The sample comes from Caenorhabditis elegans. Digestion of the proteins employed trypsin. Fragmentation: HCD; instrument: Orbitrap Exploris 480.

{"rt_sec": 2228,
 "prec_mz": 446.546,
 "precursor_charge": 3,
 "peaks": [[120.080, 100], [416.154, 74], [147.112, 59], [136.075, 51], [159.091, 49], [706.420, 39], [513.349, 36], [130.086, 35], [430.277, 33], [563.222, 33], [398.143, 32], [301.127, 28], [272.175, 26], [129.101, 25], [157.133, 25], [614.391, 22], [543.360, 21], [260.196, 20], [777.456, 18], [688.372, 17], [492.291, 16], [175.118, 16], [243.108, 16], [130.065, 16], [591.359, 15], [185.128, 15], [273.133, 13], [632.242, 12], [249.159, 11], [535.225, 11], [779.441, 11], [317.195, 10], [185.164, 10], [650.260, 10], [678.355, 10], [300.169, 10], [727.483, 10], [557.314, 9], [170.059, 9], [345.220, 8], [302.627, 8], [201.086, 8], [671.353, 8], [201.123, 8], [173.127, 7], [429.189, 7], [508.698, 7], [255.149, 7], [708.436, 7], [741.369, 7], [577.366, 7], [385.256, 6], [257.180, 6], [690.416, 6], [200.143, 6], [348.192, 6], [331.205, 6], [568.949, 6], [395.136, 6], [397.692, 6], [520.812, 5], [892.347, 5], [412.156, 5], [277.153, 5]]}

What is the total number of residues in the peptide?
It contains 10 residues.

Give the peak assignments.
- F immonium, 120.080
- y1-H2O, 129.101
- y1-NH3, 130.086
- Y immonium, 136.075
- y1, 147.112
- W immonium, 159.091
- internal-NQ, 243.108
- y2, 260.196
- internal-WI-CO, 272.175
- a2, 273.133
- internal-WI, 300.169
- b2, 301.127
- b3-H2O, 398.143
- b3, 416.154
- internal-NQW, 429.189
- a4, 535.225
- y4-NH3, 557.314
- b4, 563.222
- b5-H2O, 632.242
- b5, 650.260
- y5-NH3, 671.353
- y5, 688.372
- b7, 892.347

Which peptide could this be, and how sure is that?
HYDFSNQWIK - 99%

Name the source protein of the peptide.
Uncharacterized protein F10E9.5 (F10E9.5, P34399), residues 22 to 31.

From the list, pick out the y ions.
y1, y2 and y5.

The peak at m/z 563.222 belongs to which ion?
m/z 563.222 corresponds to b4, i.e. the first 4 residues (HYDF), charge 1+.

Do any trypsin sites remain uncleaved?
Missed cleavages: none.